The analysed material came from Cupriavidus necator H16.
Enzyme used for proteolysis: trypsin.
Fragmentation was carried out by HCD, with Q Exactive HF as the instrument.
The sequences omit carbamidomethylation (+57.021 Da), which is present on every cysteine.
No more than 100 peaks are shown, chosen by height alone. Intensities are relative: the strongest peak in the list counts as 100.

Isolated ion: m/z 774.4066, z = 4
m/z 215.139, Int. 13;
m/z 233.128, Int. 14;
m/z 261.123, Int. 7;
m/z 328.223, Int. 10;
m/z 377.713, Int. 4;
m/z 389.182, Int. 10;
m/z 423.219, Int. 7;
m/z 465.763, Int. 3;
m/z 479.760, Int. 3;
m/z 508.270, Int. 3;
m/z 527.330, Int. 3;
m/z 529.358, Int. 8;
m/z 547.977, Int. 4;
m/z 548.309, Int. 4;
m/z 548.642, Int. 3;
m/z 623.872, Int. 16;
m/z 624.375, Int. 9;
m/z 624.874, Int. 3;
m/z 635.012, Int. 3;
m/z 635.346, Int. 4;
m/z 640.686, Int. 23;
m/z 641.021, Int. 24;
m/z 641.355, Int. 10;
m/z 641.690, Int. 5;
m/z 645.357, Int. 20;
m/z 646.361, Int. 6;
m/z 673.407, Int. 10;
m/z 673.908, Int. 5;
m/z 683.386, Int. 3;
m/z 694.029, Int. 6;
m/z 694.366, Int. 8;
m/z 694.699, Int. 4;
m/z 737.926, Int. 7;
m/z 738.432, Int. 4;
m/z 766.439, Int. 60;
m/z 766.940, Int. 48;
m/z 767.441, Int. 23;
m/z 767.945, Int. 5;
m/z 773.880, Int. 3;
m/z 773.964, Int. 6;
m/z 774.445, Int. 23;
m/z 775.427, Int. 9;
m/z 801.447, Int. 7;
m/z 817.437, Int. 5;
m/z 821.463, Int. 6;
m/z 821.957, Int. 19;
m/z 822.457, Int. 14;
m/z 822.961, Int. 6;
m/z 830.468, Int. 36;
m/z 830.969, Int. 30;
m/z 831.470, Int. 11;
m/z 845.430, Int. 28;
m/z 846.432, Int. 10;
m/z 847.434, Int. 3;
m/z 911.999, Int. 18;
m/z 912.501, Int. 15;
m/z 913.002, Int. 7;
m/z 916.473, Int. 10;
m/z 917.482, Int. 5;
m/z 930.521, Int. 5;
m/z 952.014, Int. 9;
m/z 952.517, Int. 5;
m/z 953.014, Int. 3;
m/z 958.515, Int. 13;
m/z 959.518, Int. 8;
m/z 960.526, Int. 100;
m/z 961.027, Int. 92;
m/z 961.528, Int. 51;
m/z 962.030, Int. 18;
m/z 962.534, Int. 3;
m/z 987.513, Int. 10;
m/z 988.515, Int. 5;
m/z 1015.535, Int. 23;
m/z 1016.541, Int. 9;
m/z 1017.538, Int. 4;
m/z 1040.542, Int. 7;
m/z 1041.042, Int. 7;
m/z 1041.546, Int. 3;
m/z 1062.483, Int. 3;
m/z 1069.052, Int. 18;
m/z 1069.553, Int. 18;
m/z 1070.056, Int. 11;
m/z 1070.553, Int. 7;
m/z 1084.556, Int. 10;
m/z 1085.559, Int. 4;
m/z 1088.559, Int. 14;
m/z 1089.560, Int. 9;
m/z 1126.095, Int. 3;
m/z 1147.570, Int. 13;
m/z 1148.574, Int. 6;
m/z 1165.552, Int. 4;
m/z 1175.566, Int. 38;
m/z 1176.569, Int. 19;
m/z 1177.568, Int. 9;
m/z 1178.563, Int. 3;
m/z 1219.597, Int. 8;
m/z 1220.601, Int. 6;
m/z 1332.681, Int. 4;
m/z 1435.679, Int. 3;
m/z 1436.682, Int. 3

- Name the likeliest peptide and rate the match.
  LRGSISCALGCPYQGEVPVHAVVDVVRR
Estimated confidence: 99%

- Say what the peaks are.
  [(960.526, "y17++"), (961.027, "y17++ 13C"), (766.439, "y14++"), (961.528, "y17++ 13C2"), (766.940, "y14++ 13C"), (1175.566, "b11"), (830.468, "y15++"), (830.969, "y15++ 13C"), (845.430, "b8"), (641.021, "y17+++ 13C"), (1015.535, "b10"), (640.686, "y17+++"), (767.441, "y14++ 13C2"), (821.957, "y15-NH3++"), (1176.569, "b11 13C"), (1069.553, "y19++ 13C"), (911.999, "y16++"), (1069.052, "y19++"), (962.030, "y17++ 13C3"), (623.872, "y11++"), (912.501, "y16++ 13C"), (233.128, "PY-CO internal"), (822.457, "y15-NH3++ 13C"), (958.515, "b9"), (1147.570, "a11"), (831.470, "y15++ 13C2"), (1070.056, "y19++ 13C2"), (673.407, "y12++"), (846.432, "b8 13C"), (641.355, "y17+++ 13C2"), (389.182, "PYQ internal"), (1016.541, "b10 13C"), (624.375, "y11++ 13C"), (1177.568, "b11 13C2"), (952.014, "y17-NH3++"), (694.366, "y18+++ 13C"), (529.358, "y4"), (959.518, "b9 13C"), (261.123, "PY internal"), (913.002, "y16++ 13C2"), (423.219, "b8++"), (1041.042, "y18++ 13C"), (1040.542, "y18++"), (1070.553, "y19++ 13C3"), (737.926, "y13++"), (822.961, "y15-NH3++ 13C2"), (1148.574, "a11 13C"), (694.029, "y18+++"), (821.463, "y15-H2O++"), (673.908, "y12++ 13C"), (952.517, "y17-NH3++ 13C"), (641.690, "y17+++ 13C3"), (817.437, "a8"), (767.945, "y14++ 13C3"), (930.521, "a9"), (1017.538, "b10 13C2"), (1332.681, "y24-NH3++"), (694.699, "y18+++ 13C2"), (738.432, "y13++ 13C"), (1041.546, "y18++ 13C2"), (953.014, "y17-NH3++ 13C2"), (527.330, "b5"), (479.760, "b9++"), (1436.682, "b13 13C"), (1435.679, "b13"), (508.270, "b10++"), (624.874, "y11++ 13C2"), (1178.563, "b11 13C3"), (847.434, "b8 13C2")]

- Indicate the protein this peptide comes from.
  hydroxymethylglutaryl-CoA lyase (H16_A0186, Q0KF83), residues 138 to 165.

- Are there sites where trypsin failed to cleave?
  The missed-cleavage count is 2, with no cut after R2 and R27.